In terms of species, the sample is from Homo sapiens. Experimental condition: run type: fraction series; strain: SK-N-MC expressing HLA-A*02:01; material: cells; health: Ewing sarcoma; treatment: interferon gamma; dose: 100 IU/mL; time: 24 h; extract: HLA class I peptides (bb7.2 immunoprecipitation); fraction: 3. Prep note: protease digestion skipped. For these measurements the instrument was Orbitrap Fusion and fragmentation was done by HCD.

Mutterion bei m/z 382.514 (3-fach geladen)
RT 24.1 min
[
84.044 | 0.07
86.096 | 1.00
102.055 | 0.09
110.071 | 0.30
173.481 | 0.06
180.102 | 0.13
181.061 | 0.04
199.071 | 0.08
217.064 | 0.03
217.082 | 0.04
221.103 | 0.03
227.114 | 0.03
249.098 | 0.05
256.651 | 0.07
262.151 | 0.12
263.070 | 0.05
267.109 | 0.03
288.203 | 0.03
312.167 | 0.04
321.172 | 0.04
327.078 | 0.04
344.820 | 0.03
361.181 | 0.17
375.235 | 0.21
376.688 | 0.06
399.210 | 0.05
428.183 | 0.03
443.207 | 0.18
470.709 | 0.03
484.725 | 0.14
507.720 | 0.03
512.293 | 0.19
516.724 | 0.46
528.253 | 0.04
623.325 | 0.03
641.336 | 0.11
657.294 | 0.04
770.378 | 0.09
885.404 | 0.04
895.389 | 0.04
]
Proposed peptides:
1. IM[+15.9949]DEEHSRL, high
Mods: oxidation on M2
Elemental formula: C46H76N14O18S
Calculated mass: 1144.5183 Da
Intensity explained: 81%
Protein: Steroid hormone receptor ERR2 (ESRRB, O95718)
Protein positions: 306-314
Protein's organism: Homo sapiens
Neutral mass: 1144.520 Da
Peaks accounted for: 84.044 -> imm. E-H2O, 86.096 -> imm. L/I, 102.055 -> imm. E, 110.071 -> imm. H, 249.098 -> internal EH-H2O, 256.651 -> y4++, 263.070 -> internal M[+15.9949]D, 267.109 -> internal EH, 288.203 -> y2+, 312.167 -> y5-H2O++, 321.172 -> y5++, 344.820 -> y8+++, 361.181 -> p-CH4SO+++, 375.235 -> y3+, 376.688 -> y6-H2O++, 443.207 -> y7++, 484.725 -> y8-CH4SO++, 507.720 -> b8++, 512.293 -> y4+, 516.724 -> y8++, 623.325 -> y5-H2O+, 641.336 -> y5+, 770.378 -> y6+, 885.404 -> y7+